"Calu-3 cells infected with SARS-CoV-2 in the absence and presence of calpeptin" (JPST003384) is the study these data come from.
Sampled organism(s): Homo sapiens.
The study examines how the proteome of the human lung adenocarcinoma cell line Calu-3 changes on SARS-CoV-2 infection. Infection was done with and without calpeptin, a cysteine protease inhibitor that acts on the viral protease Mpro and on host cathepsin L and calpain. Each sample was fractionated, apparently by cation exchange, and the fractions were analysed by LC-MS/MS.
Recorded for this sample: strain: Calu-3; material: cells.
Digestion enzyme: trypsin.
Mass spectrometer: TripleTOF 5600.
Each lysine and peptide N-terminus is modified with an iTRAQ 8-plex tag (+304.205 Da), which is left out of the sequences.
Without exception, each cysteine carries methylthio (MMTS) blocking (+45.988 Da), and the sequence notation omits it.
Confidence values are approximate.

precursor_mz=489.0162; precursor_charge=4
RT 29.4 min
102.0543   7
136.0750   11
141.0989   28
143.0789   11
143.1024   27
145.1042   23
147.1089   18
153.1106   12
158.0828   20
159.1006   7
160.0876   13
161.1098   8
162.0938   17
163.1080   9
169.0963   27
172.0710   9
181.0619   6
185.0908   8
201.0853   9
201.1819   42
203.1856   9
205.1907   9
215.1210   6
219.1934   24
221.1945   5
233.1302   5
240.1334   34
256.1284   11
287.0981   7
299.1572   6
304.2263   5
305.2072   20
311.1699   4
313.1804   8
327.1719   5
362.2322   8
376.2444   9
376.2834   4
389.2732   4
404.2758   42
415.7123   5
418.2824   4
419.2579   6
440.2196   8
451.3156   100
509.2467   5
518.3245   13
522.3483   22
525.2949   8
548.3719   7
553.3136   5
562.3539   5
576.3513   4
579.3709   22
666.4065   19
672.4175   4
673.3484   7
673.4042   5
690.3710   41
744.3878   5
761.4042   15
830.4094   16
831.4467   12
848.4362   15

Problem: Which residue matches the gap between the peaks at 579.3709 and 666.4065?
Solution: Delta = 87.0356; match: serine (S) (residue mass 87.0320).

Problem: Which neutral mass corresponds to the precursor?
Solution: By the relation M = (m/z − 1.00728) × 4, M is 1952.036 Da.

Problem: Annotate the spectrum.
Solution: 451.3156 -> y(1), 522.3483 -> y(2), 579.3709 -> y(3), 666.4065 -> y(4), 553.3136 -> y(9) 2+, 404.2758 -> b(1), 518.3245 -> b(2), 690.3710 -> b(4), 761.4042 -> b(5), 848.4362 -> b(6), 562.3539 -> y(3)-NH3, 673.3484 -> b(4)-NH3, 744.3878 -> b(5)-NH3, 830.4094 -> b(6)-H2O, 376.2834 -> a(1), 240.1334 -> internal PAA, 256.1284 -> internal ASP, 287.0981 -> internal NGD, 311.1699 -> internal PAAA, 102.0543 -> imm E

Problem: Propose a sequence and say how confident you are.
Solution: VNGDASPAAAESGAK
Est. probability: 0.99

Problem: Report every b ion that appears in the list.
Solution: b1, b2, b4, b5 and b6.

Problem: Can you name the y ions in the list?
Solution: y1, y2, y3, y4 and y9.

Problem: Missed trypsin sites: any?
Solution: It has none.

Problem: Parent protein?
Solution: Myristoylated alanine-rich C-kinase substrate (MARCKS, P29966), residues 41 to 55.